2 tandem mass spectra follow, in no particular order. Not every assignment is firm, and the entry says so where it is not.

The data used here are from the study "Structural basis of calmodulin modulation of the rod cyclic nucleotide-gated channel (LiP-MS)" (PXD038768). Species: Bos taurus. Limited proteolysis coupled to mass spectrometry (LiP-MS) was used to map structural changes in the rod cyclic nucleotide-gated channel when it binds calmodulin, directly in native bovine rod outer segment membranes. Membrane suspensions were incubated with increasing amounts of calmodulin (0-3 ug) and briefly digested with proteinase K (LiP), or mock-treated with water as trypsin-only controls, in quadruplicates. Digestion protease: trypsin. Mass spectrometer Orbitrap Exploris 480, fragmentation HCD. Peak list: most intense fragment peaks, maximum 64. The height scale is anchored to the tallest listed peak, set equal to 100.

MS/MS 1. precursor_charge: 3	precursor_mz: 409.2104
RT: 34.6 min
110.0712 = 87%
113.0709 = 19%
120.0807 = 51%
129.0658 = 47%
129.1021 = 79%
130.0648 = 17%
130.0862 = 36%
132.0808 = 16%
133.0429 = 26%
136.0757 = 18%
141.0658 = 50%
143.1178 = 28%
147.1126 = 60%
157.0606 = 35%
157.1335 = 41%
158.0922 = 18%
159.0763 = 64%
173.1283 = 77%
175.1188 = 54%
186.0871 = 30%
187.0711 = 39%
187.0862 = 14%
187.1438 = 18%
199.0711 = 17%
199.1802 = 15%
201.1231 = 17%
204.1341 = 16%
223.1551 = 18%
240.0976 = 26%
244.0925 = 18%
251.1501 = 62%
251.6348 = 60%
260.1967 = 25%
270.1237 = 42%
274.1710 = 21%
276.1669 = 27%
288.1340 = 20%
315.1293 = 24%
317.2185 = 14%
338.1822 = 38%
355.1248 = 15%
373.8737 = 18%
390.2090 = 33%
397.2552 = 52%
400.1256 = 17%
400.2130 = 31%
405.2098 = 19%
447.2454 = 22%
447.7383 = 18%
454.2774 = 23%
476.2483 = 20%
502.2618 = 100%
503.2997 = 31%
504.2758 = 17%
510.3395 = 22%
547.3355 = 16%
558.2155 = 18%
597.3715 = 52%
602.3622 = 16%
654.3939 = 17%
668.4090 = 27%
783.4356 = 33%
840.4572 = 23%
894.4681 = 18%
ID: (cam)-AGEQDASIHLK
Posterior probability: 0.85
Other possibilities: anything else (0.15)
Taxon: Bos taurus
Marked peaks: imm. H = 110.0712, y1-H2O = 129.1021, y1 = 147.1126, y5 = 597.3715, y3 = 397.2552, b1 = 129.0658, int SIH = 338.1822, y1-NH3 = 130.0862, y7 = 783.4356, b2 = 186.0871, y6 = 668.4090, y2 = 260.1967, b3 = 315.1293, y8-H2O²⁺ = 447.2454, y4 = 510.3395, a2 = 158.0922, y8-NH3²⁺ = 447.7383, b5 = 558.2155, y8-NH3 = 894.4681

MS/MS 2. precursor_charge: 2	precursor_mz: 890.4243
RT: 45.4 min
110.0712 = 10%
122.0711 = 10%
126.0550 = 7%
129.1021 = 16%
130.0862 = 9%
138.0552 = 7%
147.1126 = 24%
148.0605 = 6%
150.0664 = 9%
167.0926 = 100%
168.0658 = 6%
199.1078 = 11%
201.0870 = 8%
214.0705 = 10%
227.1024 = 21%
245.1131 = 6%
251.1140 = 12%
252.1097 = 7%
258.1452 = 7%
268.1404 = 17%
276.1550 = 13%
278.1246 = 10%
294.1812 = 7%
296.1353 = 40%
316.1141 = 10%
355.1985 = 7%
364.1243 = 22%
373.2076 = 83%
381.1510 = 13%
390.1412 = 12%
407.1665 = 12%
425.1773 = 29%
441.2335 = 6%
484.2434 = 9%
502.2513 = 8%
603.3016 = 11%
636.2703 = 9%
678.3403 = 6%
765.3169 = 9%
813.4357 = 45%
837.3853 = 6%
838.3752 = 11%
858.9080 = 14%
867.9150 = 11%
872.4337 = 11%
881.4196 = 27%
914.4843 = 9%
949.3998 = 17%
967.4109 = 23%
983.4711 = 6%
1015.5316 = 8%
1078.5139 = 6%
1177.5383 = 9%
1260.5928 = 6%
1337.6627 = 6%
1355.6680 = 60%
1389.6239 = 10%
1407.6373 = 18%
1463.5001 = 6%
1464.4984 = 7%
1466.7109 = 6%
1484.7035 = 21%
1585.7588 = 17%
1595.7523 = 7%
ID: H(cam)TEPNETTPLTEPEK
Posterior probability: 0.75
Other possibilities: (cam)-HTEPNETTPLTEPEK (0.10)
These differ only in where the modification sits.
Taxon: Bos taurus
Marked peaks for the leading candidate: a1 = 167.0926, y3 = 373.2076, y12 = 1355.6680, y7 = 813.4357, b2 = 296.1353, b3 = 425.1773, precursor-H2O²⁺ = 881.4196, y1 = 147.1126, b8 = 967.4109, int EP = 227.1024, y13 = 1484.7035, b12 = 1407.6373, a2 = 268.1404, b8-H2O = 949.3998, y14 = 1585.7588, y1-H2O = 129.1021, y2 = 276.1550, b3-H2O = 407.1665, y5 = 603.3016, int TP = 199.1078, b12-H2O = 1389.6239, b2-H2O = 278.1246, imm. H = 110.0712, b6 = 765.3169, b10 = 1177.5383, y1-NH3 = 130.0862, y4-H2O = 484.2434, b5 = 636.2703, y8 = 914.4843, y4 = 502.2513, y9 = 1015.5316, y2-H2O = 258.1452, y3-H2O = 355.1985, b11-H2O = 1260.5928, y13-H2O = 1466.7109, y12²⁺ = 678.3403, int PLTE = 441.2335, y12-H2O = 1337.6627